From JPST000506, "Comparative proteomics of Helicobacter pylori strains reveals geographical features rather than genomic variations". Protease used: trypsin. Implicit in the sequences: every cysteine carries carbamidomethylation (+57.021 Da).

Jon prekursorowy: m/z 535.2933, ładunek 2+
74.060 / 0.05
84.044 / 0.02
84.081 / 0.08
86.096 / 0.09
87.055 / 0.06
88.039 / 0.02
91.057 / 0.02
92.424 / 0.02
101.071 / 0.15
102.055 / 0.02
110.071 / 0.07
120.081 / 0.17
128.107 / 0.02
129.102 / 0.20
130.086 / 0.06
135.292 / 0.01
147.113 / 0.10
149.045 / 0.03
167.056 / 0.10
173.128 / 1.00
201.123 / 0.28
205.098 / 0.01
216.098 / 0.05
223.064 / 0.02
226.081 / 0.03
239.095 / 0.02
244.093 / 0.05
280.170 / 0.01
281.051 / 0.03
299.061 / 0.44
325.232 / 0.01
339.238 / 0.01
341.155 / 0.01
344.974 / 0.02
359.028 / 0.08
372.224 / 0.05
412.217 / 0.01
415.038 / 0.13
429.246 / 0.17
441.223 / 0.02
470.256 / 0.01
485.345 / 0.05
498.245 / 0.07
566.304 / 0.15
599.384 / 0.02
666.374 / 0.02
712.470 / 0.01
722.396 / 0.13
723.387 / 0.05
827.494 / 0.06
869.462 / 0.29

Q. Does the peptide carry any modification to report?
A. No, none to report.

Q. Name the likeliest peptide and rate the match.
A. TVFGVHGPQK [almost certain, 99%]

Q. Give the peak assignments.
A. 74.060: a1 | 84.044: immonium Q-NH3 | 84.081: immonium K-NH3 | 101.071: immonium Q | 110.071: immonium H | 120.081: immonium F | 129.102: y1-H2O | 130.086: y1-NH3 | 147.113: y1 | 173.128: a2 | 201.123: b2 | 205.098: internal FG | 372.224: y3 | 412.217: y4-NH3 | 429.246: y4 | 441.223: internal FGVH | 566.304: y5 | 722.396: y7 | 869.462: y8
Probable second peptide in the scan: NEDLNPLKK, 2+, precursor 535.80. Ions: 244.093: b2 | 485.345: y4 | 599.384: y5 | 712.470: y6 | 827.494: y7